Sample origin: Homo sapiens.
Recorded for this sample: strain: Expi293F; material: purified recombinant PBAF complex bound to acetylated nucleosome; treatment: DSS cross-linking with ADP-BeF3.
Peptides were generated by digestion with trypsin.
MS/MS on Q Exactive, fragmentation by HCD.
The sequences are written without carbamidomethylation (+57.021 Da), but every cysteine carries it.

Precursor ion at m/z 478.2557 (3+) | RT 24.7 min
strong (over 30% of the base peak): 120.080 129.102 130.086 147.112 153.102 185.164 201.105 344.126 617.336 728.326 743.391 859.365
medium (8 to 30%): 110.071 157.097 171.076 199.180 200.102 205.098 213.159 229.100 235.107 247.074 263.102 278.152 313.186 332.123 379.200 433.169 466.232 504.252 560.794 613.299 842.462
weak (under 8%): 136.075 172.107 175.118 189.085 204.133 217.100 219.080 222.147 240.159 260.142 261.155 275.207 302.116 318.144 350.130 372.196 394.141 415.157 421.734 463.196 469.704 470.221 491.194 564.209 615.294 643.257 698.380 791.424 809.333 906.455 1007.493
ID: [+43.0058]-GVLLTDGSEKDKK (tentative)
Observed mass: 1431.745 Da
Interpreted peaks:
129.102,y1-H2O
130.086,y1-NH3
147.112,y1
172.107,a2
200.102,b2
275.207,y2
313.186,b3
504.252,y9++
560.794,y10++
617.336,y11++
791.424,y7
906.455,y8
1007.493,y9